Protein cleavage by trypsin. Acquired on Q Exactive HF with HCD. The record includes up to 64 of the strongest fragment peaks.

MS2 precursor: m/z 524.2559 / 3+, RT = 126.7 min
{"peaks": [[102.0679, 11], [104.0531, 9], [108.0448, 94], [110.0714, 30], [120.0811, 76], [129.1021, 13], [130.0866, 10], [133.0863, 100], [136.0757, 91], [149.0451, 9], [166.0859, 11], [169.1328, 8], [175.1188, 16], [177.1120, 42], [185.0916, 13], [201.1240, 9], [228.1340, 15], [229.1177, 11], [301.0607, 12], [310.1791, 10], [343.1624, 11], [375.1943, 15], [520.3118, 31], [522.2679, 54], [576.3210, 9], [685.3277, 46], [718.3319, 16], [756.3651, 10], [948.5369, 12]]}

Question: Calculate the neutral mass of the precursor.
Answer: 1569.746 Da, i.e. (m/z − 1.00728) × 3.

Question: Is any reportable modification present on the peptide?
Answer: No, nothing to report.

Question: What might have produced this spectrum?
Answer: VQDLFDPAYFAER
Posterior probability: 99%

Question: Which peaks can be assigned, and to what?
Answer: 120.0811 Imm-F, 136.0757 Imm-Y, 175.1188 y1+, 201.1240 internal-DL-CO, 228.1340 b2+, 229.1177 internal-DL, 343.1624 b3+, 375.1943 y3+, 522.2679 y4+, 685.3277 y5+, 718.3319 b6+, 756.3651 y6+

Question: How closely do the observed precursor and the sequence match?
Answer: The expected m/z is 524.2561, making the error -0.3 ppm.

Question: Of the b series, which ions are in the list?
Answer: b2, b3 and b6.

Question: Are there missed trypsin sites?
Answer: No, none.

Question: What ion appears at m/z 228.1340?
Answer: Peak at m/z 228.1340, assigned b2+: the first 2 residues (VQ), charge 1+.